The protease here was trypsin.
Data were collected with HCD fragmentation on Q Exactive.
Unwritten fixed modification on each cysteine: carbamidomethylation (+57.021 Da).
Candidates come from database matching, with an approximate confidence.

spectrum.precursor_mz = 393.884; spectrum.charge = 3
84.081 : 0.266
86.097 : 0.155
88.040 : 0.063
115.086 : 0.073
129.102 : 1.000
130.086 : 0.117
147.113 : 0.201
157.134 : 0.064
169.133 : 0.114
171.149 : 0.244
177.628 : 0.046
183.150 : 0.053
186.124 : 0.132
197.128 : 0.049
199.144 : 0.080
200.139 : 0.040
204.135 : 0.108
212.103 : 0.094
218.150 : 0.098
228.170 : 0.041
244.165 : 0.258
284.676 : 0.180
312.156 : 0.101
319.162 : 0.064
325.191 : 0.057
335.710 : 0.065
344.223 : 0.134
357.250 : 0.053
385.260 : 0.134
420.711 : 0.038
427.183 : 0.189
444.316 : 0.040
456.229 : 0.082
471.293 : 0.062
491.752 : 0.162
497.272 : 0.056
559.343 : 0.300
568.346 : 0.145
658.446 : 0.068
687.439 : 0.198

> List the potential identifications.
GKPVDDPNLPK
Confidence: almost certain, 99%
Next best: -

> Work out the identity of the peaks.
y1 (147.113); y2 (244.165); y3 (357.250); y4 (471.293); y5 (568.346); y5^2+ (284.676); b2 (186.124); b5 (497.272); y1-18 (129.102); y1-17 (130.086); int(PVD) (312.156); int(PVDD) (427.183); immonium K-17 (84.081); immonium L/I (86.097); immonium D (88.040)

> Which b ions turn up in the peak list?
b2 and b5.